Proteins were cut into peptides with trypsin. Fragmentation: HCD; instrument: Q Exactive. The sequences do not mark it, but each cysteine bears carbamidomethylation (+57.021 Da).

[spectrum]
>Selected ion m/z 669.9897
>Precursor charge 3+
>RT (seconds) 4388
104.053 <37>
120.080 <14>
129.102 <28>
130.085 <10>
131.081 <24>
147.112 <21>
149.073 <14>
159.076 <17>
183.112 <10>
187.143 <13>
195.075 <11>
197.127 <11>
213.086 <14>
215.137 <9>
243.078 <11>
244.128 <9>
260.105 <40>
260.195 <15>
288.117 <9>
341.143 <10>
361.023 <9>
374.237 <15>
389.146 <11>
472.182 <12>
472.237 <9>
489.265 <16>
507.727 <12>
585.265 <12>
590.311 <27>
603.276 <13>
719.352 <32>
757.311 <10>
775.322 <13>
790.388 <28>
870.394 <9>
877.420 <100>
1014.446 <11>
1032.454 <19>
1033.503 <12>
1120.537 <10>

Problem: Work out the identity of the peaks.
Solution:
- 147.112: y1+ +K
- 260.195: y2+ +L
- 374.237: y3+ +N
- 489.265: y4+ +D
- 590.311: y5+ +T
- 719.352: y6+ +E
- 790.388: y7+ +A
- 877.420: y8+ +S
- 1033.503: y10+ +GV
- 1120.537: y11+ +S
- 260.105: b2+ +MQ
- 389.146: b3+ +E
- 603.276: b5+ +TI
- 775.322: b7+ +N[Deamidated]G
- 1032.454: b10+ +LSG
- 129.102: y1-H2O+
- 130.085: y1-NH3+
- 472.237: y4-NH3+
- 243.078: b2-NH3+
- 472.182: b4-H2O+
- 585.265: b5-H2O+
- 757.311: b7-H2O+
- 870.394: b8-H2O+
- 1014.446: b10-H2O+
- 131.081: int. SA-CO
- 159.076: int. SA
- 187.143: int. TI-CO
- 197.127: int. TI-H2O
- 215.137: int. TI
- 244.128: int. SGV
- 288.117: int. SAE
- 104.053: imm M

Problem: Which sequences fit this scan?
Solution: MQETIN[Deamidated]GLSGVSAETDNLK
Confidence: high, 95%
Also possible: -

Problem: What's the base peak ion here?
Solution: m/z 877.420: y8+, the last 8 residues (SAETDNLK), charge 1+.